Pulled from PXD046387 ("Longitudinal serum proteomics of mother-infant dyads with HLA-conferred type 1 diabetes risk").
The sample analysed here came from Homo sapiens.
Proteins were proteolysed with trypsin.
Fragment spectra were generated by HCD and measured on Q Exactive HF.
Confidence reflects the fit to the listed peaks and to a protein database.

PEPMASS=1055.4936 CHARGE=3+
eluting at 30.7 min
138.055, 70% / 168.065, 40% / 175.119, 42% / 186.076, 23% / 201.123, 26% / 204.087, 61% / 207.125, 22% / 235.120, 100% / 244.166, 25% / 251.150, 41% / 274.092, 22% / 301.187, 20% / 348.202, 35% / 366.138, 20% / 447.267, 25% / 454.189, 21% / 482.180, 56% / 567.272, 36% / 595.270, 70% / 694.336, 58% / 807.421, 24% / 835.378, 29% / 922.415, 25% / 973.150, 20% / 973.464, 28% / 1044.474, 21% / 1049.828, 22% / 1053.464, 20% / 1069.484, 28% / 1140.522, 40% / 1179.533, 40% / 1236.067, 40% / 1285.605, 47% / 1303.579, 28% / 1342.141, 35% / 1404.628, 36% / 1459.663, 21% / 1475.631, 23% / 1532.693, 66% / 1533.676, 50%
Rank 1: C[Carbamidomethyl]SPHLVLSALTSDNHGATYAFSGTHYW[Oxidation]R
Reliability: 0.35
Not ruled out: C[Carbamidomethyl]SPHLVLSALTSDNHGATYAFSGTH[Oxidation]YWR 0.05; anything else 0.60
Localization is not certain.
Neutral mass: 3163.459 Da
Peak identities, taking the likeliest candidate:
175.119 y1
201.123 int. LS
207.125 int. PH-CO
235.120 int. PH
251.150 int. HL
348.202 int. PHL
454.189 a4
482.180 b4
567.272 a5
595.270 b5
694.336 b6
807.421 b7
835.378 y6
922.415 y7
1049.828 p-NH3^3
1069.484 y8
1140.522 y9
1179.533 y21^2
1236.067 y22^2
1285.605 y23^2
1303.579 y10
1342.141 y24^2
1404.628 y11
1532.693 y13